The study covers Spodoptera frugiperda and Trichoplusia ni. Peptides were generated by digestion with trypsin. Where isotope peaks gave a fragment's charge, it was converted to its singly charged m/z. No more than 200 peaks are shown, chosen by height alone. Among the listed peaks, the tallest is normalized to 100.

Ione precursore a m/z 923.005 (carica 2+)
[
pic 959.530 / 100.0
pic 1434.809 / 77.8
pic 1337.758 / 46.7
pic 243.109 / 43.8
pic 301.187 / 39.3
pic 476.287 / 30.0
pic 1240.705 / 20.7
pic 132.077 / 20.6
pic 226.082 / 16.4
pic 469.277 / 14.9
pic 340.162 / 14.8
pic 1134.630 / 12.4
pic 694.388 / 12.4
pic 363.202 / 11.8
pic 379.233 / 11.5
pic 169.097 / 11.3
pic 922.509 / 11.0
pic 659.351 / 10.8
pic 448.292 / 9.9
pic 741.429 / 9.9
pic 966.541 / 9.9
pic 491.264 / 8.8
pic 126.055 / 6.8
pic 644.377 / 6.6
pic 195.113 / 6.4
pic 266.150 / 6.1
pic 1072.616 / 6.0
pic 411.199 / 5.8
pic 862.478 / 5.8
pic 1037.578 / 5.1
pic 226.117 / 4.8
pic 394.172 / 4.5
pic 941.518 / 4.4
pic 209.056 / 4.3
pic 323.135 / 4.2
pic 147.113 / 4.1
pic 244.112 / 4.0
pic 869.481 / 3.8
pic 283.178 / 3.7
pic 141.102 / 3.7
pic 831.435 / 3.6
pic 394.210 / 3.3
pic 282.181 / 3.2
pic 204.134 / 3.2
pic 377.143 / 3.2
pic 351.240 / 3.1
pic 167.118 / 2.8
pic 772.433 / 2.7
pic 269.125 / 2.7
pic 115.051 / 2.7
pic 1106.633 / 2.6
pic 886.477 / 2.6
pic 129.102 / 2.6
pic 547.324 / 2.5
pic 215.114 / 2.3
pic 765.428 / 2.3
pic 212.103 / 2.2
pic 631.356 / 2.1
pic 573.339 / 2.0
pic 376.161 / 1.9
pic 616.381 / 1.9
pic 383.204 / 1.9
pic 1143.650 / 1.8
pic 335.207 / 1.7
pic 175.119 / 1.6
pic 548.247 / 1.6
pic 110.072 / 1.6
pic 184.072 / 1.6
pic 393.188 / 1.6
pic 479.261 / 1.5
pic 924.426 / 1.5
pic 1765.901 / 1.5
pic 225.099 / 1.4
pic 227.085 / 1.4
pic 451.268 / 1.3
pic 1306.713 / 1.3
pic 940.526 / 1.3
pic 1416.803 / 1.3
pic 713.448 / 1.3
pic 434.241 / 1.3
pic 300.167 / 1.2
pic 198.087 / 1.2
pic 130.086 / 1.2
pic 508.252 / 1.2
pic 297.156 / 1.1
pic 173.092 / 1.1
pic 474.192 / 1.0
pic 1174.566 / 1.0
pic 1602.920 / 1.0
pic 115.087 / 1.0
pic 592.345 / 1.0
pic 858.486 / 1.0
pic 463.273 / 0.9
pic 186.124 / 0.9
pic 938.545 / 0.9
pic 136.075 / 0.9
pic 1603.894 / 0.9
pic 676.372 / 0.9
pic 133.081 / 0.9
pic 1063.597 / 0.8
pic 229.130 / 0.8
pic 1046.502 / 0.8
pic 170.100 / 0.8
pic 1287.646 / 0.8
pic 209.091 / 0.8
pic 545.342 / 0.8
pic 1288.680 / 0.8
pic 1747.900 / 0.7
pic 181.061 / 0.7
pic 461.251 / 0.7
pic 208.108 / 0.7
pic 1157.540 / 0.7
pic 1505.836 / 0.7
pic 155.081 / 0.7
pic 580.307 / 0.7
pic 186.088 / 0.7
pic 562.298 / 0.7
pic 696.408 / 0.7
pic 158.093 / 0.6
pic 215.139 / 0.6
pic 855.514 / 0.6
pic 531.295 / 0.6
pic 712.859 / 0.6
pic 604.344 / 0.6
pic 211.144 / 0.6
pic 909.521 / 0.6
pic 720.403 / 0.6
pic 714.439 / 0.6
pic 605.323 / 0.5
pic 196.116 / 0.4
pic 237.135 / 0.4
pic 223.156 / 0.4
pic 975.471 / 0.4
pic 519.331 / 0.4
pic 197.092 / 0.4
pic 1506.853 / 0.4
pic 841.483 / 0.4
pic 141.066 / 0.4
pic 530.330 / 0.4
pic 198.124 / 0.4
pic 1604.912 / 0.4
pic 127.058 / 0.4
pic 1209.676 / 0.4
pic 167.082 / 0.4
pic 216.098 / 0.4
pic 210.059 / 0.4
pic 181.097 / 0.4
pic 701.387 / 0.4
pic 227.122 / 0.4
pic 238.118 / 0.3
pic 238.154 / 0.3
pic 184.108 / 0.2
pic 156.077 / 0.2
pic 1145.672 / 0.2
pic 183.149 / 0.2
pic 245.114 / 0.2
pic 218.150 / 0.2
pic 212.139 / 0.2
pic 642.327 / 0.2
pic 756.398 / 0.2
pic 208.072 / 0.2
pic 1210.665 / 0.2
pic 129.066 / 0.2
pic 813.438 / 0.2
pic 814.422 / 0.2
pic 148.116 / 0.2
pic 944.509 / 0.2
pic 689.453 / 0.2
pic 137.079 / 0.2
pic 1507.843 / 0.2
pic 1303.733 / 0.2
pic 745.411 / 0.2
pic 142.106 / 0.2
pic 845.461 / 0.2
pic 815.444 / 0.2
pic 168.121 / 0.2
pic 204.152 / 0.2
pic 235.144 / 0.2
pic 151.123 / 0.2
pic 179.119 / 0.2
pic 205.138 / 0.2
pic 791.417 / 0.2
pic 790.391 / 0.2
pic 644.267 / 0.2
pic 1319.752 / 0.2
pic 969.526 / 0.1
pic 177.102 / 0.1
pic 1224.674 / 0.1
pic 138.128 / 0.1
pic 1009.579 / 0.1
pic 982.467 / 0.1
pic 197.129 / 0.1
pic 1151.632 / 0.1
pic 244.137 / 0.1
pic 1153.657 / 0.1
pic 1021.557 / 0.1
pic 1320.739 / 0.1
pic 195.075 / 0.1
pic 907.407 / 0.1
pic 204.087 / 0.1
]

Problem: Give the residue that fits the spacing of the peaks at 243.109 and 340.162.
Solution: The difference is 97.053, which corresponds to proline (P), residue mass 97.053.

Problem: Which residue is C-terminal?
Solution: Residue: lysine (K).

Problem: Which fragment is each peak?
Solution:
ion	m/z
y(10)	959.530
y(15)	1434.809
y(14)	1337.758
b(2)	243.109
y(3)	301.187
int. PPPAL	476.287
y(13)	1240.705
b(2)-NH3	226.082
y(5)	469.277
b(3)	340.162
y(7)	694.388
int. PAPP	363.202
int. PPAL	379.233
int. PA	169.097
int. PPAPQ	491.264
int. PP	195.113
int. PAP	266.150
y(11)	1072.616
b(4)	411.199
y(9)	862.478
int. QP	226.117
b(4)-NH3	394.172
b(3)-NH3	323.135
y(1)	147.113
b(2) M+1	244.112
y(3)-H2O	283.178
int. PA-CO	141.102
int. QPAP	394.210
int. PAL	282.181
y(2)	204.134
int. PP-CO	167.118
b(9)	886.477
y(1)-H2O	129.102
int. PALPPA	547.324
a(2)	215.114
y(8)	765.428
int. PPPALP	573.339
a(4)	383.204
y(12)	1143.650
b(4)-H2O	393.188
b(2)-H2O	225.099
b(2)-NH3 M+1	227.085
y(1)-NH3	130.086
b(5)	508.252
int. QPA	297.156
a(9)	858.486
y(2)-H2O	186.124
int. PA M+1	170.100
y(16)	1505.836
int. PG	155.081
y(6)-NH3	580.307
int. PAPQPA	562.298
int. PAPPPA	531.295
int. LP	211.144
int. PP M+1	196.116
int. QP-CO	198.124
int. QP M+1	227.122
int. LP-CO	183.149
b(2) M+2	245.114
y(1) M+1	148.116
int. PA-CO M+1	142.106
int. PP-CO M+1	168.121
y(2) M+1	205.138
y(14)-NH3	1320.739

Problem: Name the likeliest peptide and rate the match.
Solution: NQPAPPPALPPAPQPAPGK
Probability: 99%